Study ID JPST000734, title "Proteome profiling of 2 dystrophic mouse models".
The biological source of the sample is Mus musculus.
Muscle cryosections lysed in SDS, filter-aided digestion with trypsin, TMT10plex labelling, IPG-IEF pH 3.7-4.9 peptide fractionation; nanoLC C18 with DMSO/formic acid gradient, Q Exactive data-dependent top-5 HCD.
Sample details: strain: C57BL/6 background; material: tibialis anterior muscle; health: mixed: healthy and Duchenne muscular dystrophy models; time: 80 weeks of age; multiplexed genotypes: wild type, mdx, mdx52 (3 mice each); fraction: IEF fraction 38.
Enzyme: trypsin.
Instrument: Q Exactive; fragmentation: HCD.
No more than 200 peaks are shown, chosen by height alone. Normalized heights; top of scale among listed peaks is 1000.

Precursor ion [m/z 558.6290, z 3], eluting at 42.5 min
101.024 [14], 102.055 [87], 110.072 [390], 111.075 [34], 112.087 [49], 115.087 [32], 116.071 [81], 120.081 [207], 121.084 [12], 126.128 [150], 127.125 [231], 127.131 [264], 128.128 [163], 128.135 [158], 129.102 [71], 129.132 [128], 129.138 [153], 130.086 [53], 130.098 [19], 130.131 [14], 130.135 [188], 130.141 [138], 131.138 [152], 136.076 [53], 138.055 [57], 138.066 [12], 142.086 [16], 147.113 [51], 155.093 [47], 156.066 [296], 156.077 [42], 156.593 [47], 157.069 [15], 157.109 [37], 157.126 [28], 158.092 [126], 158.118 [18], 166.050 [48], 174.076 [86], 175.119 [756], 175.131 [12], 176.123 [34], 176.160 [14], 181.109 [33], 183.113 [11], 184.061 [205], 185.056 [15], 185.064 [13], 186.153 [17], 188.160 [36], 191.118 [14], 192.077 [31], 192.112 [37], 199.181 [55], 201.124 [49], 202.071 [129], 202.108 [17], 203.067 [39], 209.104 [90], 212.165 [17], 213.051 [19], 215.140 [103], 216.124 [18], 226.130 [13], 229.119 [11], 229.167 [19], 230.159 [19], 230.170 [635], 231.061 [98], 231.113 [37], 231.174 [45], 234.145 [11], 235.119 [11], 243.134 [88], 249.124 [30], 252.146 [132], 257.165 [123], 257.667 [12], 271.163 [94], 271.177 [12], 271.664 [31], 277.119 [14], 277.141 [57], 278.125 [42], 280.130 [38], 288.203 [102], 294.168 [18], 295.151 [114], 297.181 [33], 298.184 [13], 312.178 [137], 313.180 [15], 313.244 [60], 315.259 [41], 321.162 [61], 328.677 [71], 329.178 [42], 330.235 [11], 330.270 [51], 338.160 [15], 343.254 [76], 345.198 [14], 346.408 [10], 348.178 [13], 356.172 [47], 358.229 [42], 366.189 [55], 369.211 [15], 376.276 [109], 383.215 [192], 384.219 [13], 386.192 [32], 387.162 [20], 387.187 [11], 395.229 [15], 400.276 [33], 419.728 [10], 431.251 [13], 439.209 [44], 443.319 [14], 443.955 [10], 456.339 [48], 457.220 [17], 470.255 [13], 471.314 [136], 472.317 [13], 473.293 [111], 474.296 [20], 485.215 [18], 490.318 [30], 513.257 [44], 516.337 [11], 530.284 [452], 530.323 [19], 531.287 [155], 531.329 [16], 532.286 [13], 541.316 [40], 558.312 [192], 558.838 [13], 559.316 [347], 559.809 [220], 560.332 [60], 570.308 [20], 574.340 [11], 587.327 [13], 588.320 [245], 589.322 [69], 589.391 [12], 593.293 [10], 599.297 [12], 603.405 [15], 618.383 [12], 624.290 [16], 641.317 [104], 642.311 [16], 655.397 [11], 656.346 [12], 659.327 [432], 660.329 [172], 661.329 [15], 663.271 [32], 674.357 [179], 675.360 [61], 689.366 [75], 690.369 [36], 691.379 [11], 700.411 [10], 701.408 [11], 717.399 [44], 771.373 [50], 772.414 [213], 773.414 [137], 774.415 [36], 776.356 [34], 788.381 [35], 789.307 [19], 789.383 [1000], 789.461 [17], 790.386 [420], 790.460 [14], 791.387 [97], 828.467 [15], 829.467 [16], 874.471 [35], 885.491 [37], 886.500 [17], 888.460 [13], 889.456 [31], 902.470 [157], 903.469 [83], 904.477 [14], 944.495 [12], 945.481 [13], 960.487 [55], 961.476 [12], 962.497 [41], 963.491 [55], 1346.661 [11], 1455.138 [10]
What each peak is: 175.119 = y1 +R; 312.178 = y2 +H; 156.593 = y2++; 383.215 = y3 +A; 192.112 = y3++; 530.284 = y4 +F; 659.327 = y5 +E; 772.414 = y6 +I; 885.491 = y7 +I; 674.357 = b3 +(tmt)-TK(succ)D; 789.383 = b4 +D; 902.470 = b5 +I; 157.109 = y1-H2O; 158.092 = y1-NH3; 294.168 = y2-H2O; 295.151 = y2-NH3; 366.189 = y3-NH3; 513.257 = y4-NH3; 641.317 = y5-H2O; 321.162 = y5-H2O++; 541.316 = b2-H2O; 271.163 = b2-H2O++; 656.346 = b3-H2O; 328.677 = b3-H2O++; 771.373 = b4-H2O; 386.192 = b4-H2O++; 874.471 = a5; 181.109 = int AH-CO; 201.124 = int DI-CO; 203.067 = int DD-CO; 209.104 = int AH; 215.140 = int IE-CO; 229.119 = int DI; 231.061 = int DD; 243.134 = int IE; 249.124 = int EF-CO; 277.119 = int EF; 356.172 = int FAH; 485.215 = int EFAH; 102.055 = immonium E; 110.072 = immonium H; 112.087 = immonium R-NH3; 120.081 = immonium F; 230.170 = intact tag; 126.128 = reporter; 127.125 = reporter; 127.131 = reporter; 128.128 = reporter; 128.135 = reporter; 129.132 = reporter; 129.138 = reporter; 130.131 = reporter; 130.135 = reporter; 130.141 = reporter; 131.138 = reporter; 111.075 = immonium H 13C; 121.084 = immonium F 13C; 176.123 = y1 13C; 231.174 = intact tag 13C; 271.664 = b2-H2O++ 13C; 313.180 = y2 13C; 329.178 = b3-H2O++ 13C; 384.219 = y3 13C; 531.287 = y4 13C; 532.286 = y4 13C2; 660.329 = y5 13C; 661.329 = y5 13C2; 675.360 = b3 13C; 773.414 = y6 13C; 774.415 = y6 13C2; 790.386 = b4 13C; 791.387 = b4 13C2; 886.500 = y7 13C; 903.469 = b5 13C; 904.477 = b5 13C2
Candidate: (tmt)-TK(succ)DDIIEFAHR, 90%
Modifications: a TMT 6/10/11-plex tag on the N-terminus and succinylation on K2; Precursor error: +1.7 ppm; Matched intensity: 65%; Bond coverage: 8 of 10; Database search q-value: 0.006; Source protein: Protein disulfide-isomerase TMX3 (Tmx3, Q8BXZ1); Species: Mus musculus; Precursor neutral mass: 1672.865 Da